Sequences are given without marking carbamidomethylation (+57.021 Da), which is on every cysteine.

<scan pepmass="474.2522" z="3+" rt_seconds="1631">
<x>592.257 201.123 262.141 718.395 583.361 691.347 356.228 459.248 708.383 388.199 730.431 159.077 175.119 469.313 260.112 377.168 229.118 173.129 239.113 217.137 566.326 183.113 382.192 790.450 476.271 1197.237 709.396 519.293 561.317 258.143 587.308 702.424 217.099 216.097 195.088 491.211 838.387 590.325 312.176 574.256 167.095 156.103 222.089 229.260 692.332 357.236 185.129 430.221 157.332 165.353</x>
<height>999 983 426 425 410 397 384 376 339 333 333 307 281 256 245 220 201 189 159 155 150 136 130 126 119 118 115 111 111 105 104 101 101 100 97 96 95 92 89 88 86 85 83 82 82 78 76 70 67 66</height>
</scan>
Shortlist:
* KGVAINFVTNDDK - 99%
Molecular formula: C62H101N17O21
Backbone bonds with an ion: 8 of 12
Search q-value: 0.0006
Annotated peaks: {"592.257": "y5+", "262.141": "y2+", "583.361": "b6+", "356.228": "b4+", "730.431": "b7+", "469.313": "b5+", "377.168": "y3+", "566.326": "b6-NH3+", "491.211": "y4+", "838.387": "y7+", "574.256": "y5-H2O+"}

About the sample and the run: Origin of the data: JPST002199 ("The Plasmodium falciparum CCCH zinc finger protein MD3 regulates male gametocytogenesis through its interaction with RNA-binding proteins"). Conditions of this sample: organism: Plasmodium falciparum. Enzymatic digestion was performed using trypsin. Fragmentation | HCD.